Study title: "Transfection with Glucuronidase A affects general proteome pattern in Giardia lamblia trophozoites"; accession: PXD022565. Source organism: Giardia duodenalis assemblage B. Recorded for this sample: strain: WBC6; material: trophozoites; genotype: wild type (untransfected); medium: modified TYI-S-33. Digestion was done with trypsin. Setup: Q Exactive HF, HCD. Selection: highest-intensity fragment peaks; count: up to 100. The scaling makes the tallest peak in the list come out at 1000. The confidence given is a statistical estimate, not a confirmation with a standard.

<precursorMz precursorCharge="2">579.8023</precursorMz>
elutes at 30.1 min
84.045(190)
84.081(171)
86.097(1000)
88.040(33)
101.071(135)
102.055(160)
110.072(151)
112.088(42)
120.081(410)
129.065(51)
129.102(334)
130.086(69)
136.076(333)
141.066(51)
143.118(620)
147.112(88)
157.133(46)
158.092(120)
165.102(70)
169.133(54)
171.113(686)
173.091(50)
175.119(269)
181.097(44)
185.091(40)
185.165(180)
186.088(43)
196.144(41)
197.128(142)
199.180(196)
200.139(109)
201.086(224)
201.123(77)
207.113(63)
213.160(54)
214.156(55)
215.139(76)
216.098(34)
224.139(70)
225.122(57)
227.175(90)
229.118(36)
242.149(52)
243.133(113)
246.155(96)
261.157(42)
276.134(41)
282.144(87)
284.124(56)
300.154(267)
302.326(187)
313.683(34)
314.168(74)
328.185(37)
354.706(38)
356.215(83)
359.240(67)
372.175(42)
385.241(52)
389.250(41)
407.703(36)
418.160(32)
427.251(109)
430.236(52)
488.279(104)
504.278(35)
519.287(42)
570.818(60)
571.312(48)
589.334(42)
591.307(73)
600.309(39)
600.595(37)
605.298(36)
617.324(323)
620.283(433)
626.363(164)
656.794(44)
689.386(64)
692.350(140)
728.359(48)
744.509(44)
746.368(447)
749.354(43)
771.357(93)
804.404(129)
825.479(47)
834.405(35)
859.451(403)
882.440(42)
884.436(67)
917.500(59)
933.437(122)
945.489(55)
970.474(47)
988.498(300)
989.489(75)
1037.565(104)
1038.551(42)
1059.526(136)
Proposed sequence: VAELEEELAR
Confidence: very strong
Chemical formula: C49H83N13O19; Share of listed intensity explained: 49%; Measured neutral mass: 1157.590 Da; Residues whose order the peaks leave open: none
Fragment matches:
ion	m/z
L/I immonium	86.097
b2	171.113
a2	143.118
y6	746.368
y7	859.451
y5	617.324
y8	988.498
y1	175.119
b3	300.154
int(AE)	201.086
E-H2O immonium	84.045
E immonium	102.055
y9	1059.526
y1-NH3	158.092
int(EL)	243.133
y4	488.279
y2	246.155
b3-H2O	282.144
int(EL-CO)	215.139
int(AEL)	314.168
y3	359.240
int(EL-H2O)	225.122
int(AE-CO)	173.091
y6-H2O	728.359
y8-H2O	970.474
int(ELE)	372.175
R-NH3 immonium	112.088